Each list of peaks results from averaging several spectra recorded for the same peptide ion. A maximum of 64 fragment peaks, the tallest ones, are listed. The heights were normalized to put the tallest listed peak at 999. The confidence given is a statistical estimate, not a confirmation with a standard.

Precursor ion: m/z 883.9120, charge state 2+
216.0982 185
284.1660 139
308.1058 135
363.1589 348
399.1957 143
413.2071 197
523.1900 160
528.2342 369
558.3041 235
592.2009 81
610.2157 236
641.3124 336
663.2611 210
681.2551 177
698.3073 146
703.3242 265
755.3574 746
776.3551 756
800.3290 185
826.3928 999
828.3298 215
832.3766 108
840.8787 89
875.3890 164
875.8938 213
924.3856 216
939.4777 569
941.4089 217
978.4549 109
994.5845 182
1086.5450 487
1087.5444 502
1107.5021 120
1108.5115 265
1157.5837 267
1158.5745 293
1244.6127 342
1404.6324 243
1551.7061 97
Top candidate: SQFC(+57.02)SAFLANIDEHK
Confidence in the match: very high, 99%
Monoisotopic mass: 1765.8094 Da
Intensity explained: 83%
Stretches of unproven order: S1-Q2, H14-K15
Marked peaks: 284.17 = y2, 413.21 = y3, 528.23 = y4, 641.31 = y5, 755.36 = y6, 826.39 = y7, 939.48 = y8, 1086.55 = y9, 1157.58 = y10, 1244.61 = y11, 1404.63 = y12, 1551.71 = y13, 776.36 = y13 2+, 216.10 = b2, 363.16 = b3, 523.19 = b4, 610.22 = b5, 681.26 = b6, 828.33 = b7, 941.41 = b8, 592.20 = b5-H2O, 924.39 = b8-NH3, 800.33 = a7, 875.39 = parent-NH3 2+, 308.11 = internal FC(+57.02), 875.89 = parent-NH3 2+ M+1, 1087.54 = y9 M+1, 1158.57 = y10 M+1

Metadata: Source organism: Zea mays. Fragmented by CID.